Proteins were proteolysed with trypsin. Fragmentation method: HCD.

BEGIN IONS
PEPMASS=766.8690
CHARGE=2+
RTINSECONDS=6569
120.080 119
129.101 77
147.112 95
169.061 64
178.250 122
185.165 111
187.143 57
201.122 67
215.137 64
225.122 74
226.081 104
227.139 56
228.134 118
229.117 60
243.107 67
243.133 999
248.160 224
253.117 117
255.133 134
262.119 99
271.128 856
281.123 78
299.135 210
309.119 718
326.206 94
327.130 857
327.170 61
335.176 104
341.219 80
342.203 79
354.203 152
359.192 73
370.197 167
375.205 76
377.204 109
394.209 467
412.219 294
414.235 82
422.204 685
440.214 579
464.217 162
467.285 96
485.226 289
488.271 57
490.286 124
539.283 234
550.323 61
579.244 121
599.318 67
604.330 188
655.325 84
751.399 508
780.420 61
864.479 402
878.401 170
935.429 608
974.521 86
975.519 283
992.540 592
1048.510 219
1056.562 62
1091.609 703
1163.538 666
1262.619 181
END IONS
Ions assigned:
* 147.112 = y1
* 335.176 = y3
* 464.217 = y4
* 579.244 = y5
* 878.401 = y7
* 935.429 = y8
* 1048.510 = y9
* 1163.538 = y10
* 1262.619 = y11
* 271.128 = b2
* 370.197 = b3
* 485.226 = b4
* 655.325 = b6
* 129.101 = y1-H2O
* 253.117 = b2-H2O
* 243.133 = a2
* 342.203 = a3
Proposed sequence: [Acetyl]-DLVDLGIWDEGMK
Estimated confidence: moderate
Could also be: none found
Observed mass: 1531.723 Da